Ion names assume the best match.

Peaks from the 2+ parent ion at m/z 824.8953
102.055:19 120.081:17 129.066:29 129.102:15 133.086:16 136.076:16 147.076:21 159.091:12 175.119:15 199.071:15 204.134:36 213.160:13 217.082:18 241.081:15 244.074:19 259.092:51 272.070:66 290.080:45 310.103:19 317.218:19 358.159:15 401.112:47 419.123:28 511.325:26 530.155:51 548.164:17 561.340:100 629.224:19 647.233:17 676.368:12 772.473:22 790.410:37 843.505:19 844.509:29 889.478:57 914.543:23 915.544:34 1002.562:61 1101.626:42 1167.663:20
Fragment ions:
102.055: a(1)
120.081: imm(F)
129.102: y(1)-H2O
204.134: y(2)
213.160: int(VI)
241.081: int(EE-H2O)
259.092: int(EE)
272.070: b(2)-H2O
290.080: b(2)
317.218: y(3)
358.159: int(EEV)
401.112: b(3)-H2O
419.123: b(3)
530.155: b(4)-H2O
548.164: b(4)
561.340: y(5)
629.224: b(5)-H2O
647.233: b(5)
676.368: y(6)
790.410: y(7)
889.478: y(8)
1002.562: y(9)
1101.626: y(10)
Best hit: EC[+57.0215]EEVIVNDPFLGK 0.99
Modified residues: carbamidomethylation on C2 | Formula: C72H113N17O25S | Calculated monoisotopic mass: 1647.7814 Da | Intensity explained: 69% | Backbone bonds with an ion: 10 of 13 | Source protein: Eukaryotic translation initiation factor 3 subunit E (TIF3E1, Q9C5Z3) | Location: 312-325 | Organism: Arabidopsis thaliana | Precursor neutral mass: 1647.776 Da | Order not fixed by the main ion series: E1-C2, P10-F11, G13-K14

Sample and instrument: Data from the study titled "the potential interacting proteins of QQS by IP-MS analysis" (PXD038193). Sample: Arabidopsis thaliana. Experimental condition: material: anthers; time: flower stage 12-15; genotype: QQS overexpression (35S:QQS-Flag); extract: anti-FLAG immunoprecipitation. The protease used was trypsin. Measured on LTQ (HCD).